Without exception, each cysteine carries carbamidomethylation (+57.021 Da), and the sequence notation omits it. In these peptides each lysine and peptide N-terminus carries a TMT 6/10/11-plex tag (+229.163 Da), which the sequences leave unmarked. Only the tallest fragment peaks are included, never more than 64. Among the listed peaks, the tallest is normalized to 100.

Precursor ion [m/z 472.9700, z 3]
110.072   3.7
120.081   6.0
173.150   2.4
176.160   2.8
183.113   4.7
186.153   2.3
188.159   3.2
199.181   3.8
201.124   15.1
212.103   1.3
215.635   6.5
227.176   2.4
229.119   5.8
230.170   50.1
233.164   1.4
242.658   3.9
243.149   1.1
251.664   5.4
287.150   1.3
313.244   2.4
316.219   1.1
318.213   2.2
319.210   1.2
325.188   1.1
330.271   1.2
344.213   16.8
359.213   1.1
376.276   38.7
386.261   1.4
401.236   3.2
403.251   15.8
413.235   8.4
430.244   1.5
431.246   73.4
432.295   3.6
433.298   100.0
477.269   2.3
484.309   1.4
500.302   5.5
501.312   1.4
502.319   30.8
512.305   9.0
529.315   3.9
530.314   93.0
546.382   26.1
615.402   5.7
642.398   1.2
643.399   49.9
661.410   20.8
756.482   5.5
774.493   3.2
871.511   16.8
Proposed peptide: NSVILDLGK
Match confidence: fairly high, 90%
Modifications: only the fixed ones
Molecular formula: C58[13C]8H115N13[15N]2O18
Calculated monoisotopic mass: 1415.8754 Da
Precursor error: +9.0 ppm
Explained intensity: 88%
Cleavages seen: 8 of 8
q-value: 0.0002
Taxon: Mus musculus
Observed mass: 1415.888 Da
Peaks accounted for: 433.298 (y2), 530.314 (b3), 431.246 (b2), 230.170 (intact tag), 643.399 (b4), 376.276 (y1), 502.319 (a3), 546.382 (y3), 661.410 (y4), 871.511 (b6), 344.213 (b1), 403.251 (a2), 201.124 (int(LD-CO)), 512.305 (b3-H2O), 413.235 (b2-H2O), 229.119 (int(LD)), 615.402 (a4), 756.482 (b5), 199.181 (int(IL-CO)), 774.493 (y5), 227.176 (int(IL)), 316.219 (a1)

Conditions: Organism: Mus musculus. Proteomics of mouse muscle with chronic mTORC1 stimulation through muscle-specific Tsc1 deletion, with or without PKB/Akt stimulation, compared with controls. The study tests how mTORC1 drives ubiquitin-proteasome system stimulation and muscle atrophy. Sample conditions: material: skeletal muscle. The proteins had been digested by trypsin. The experiment used Q Exactive HF as its mass spectrometer.